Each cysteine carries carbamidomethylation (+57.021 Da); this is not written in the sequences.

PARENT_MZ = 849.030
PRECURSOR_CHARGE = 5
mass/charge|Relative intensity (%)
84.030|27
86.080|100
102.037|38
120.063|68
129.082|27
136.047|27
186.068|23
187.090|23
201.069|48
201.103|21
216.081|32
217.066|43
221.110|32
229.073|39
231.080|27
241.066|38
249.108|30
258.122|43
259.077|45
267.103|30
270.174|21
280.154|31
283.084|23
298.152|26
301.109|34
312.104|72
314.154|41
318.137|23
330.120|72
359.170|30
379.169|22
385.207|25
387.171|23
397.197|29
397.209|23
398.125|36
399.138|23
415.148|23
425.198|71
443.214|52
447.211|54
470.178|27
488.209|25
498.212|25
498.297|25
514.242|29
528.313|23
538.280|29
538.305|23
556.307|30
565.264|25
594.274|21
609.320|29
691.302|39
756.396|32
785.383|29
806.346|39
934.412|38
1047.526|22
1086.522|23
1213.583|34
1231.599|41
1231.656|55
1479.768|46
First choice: EEALLAEASEVLGSSSNTFSVLNNADITFPSIKDEDGNEK
Posterior probability: 60%
Explained peaks: 447.211 (y_4) | 691.302 (y_6 +ED) | 934.412 (y_8 +KD) | 1231.599 (y_11 +PSI) | 443.214 (b_4) | 556.307 (b_5 +L) | 756.396 (b_7 +AE) | 187.090 (y_3-NH3++) | 1213.583 (y_11-H2O) | 425.198 (b_4-H2O) | 538.280 (b_5-H2O) | 609.320 (b_6-H2O)

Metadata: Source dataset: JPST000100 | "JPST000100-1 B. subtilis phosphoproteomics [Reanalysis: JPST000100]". The sample is from Bacillus subtilis. Sample conditions: extract: phosphopeptide enrichment. The enzyme used for digestion was trypsin. Instrument of acquisition: TripleTOF 5600.